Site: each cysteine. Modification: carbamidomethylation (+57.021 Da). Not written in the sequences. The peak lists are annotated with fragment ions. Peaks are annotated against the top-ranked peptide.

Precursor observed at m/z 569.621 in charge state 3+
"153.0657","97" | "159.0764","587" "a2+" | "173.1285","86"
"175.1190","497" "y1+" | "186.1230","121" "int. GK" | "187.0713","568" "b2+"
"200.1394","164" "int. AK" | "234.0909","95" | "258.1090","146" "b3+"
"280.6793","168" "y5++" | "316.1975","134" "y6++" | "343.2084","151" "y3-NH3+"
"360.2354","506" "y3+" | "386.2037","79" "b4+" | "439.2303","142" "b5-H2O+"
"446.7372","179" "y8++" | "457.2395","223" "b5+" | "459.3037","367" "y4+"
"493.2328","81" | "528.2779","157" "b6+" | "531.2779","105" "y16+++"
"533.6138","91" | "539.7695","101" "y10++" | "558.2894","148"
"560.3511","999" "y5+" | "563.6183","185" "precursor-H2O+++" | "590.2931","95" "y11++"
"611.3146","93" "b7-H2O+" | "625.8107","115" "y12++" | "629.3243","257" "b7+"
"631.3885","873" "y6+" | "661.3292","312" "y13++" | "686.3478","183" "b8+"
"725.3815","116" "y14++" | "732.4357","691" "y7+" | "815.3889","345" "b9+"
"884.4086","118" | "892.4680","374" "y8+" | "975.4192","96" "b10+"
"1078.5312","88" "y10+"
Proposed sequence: DAAKAATGECTATVGKR
Confidence in the match: near certain, 99%
Other candidates: none
Modifications: only the fixed ones
Molecular formula: C68H119N23O26S
Theoretical neutral mass: 1705.8417 Da
Share of listed intensity explained: 93%
Bonds covered: 15 of 16
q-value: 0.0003
Stretches of unproven order: G15-K16

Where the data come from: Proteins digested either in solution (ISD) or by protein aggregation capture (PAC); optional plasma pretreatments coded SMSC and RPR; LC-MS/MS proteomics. Sample conditions: material: plasma. Peptides were generated by digestion with trypsin. Fragmentation was carried out by HCD.